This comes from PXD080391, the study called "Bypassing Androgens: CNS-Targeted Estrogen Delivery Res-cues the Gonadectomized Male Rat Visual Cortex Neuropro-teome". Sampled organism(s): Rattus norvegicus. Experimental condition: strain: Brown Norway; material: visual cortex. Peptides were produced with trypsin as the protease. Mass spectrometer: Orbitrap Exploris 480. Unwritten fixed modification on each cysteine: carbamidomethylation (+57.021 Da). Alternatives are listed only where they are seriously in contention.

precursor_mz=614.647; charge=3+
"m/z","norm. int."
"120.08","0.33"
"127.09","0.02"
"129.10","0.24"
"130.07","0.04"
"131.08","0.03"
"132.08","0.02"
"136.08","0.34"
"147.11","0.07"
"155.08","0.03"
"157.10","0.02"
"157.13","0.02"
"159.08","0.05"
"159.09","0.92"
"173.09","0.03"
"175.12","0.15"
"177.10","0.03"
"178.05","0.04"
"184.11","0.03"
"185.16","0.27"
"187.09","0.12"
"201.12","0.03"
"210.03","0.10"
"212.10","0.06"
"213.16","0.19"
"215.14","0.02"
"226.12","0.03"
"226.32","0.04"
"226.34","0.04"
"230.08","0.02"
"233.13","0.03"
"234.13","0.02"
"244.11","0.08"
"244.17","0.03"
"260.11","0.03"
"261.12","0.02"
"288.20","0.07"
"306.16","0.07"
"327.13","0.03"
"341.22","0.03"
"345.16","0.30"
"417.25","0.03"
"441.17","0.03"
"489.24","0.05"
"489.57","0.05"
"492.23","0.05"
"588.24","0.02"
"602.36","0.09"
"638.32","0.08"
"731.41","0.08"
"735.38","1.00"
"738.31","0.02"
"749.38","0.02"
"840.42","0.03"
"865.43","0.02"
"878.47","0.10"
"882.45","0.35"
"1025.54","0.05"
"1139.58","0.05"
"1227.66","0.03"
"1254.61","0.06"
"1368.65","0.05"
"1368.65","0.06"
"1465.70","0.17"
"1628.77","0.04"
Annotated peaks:
immonium Y	136.08
immonium F	120.08
a2	185.16
b2	213.16
y12	1465.70
y1	175.12
y7	878.47
y5	602.36
y6	731.41
y2	288.20
y10	1254.61
y11	1368.65
y9	1139.58
y8	1025.54
y12^3+ isotope	489.57
y12^3+	489.24
y13	1628.77
y3	417.25
int(PNDN)	441.17
int(PNDNF)	588.24
Suggested sequence: VLYPNDNFFEGKELR isolated at M+1 - 0.90
PTMs: none
Calculated monoisotopic mass: 1839.9155 Da
Cleavages seen: 12 of 14
Observed mass: 1840.919 Da (M+1 peak)
Residues the ladder does not order: V1-L2, G11-K12
Looks chimeric with: TGWFPSNYVR, charge 2, m/z 613.80; its peaks: b2 159.08, b3 345.16, b4 492.23, y5 638.32, y6 735.38, y7 882.45